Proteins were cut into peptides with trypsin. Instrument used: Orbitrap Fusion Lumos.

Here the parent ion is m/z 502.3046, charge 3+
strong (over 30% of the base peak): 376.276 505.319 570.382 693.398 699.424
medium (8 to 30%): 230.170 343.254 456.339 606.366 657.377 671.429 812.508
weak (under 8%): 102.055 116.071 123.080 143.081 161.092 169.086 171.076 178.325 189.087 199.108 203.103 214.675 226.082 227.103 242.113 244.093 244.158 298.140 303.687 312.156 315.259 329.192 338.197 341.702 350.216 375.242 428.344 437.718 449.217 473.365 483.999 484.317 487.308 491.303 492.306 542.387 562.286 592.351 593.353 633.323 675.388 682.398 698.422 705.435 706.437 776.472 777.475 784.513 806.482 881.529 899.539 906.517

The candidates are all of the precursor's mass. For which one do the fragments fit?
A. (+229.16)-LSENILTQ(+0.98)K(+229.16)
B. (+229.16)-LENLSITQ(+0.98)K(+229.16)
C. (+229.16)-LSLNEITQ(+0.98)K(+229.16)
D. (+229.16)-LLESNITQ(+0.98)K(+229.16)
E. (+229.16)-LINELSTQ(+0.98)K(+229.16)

E; (+229.16)-LINELSTQ(+0.98)K(+229.16).

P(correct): 99%
Interpreted peaks: 699.424 (b(4)), 570.382 (b(3)), 693.398 (y(4)), 376.276 (y(1)), 505.319 (y(2)), 671.429 (a(4)), 606.366 (y(3)), 456.339 (b(2)), 343.254 (b(1)), 230.170 (whole tag), 812.508 (b(5)), 102.055 (Imm-E), 487.308 (y(2)-H2O), 881.529 (b(6)-H2O), 315.259 (a(1)), 675.388 (y(4)-H2O), 784.513 (a(5)), 542.387 (a(3)), 899.539 (b(6)), 171.076 (internal-ST-H2O), 682.398 (b(4)-NH3), 428.344 (a(2)), 161.092 (internal-ST-CO), 244.093 (internal-NE), 338.197 (y(4)-H2O²⁺), 189.087 (internal-ST), 226.082 (internal-NE-H2O), 806.482 (y(5)), 303.687 (y(3)²⁺)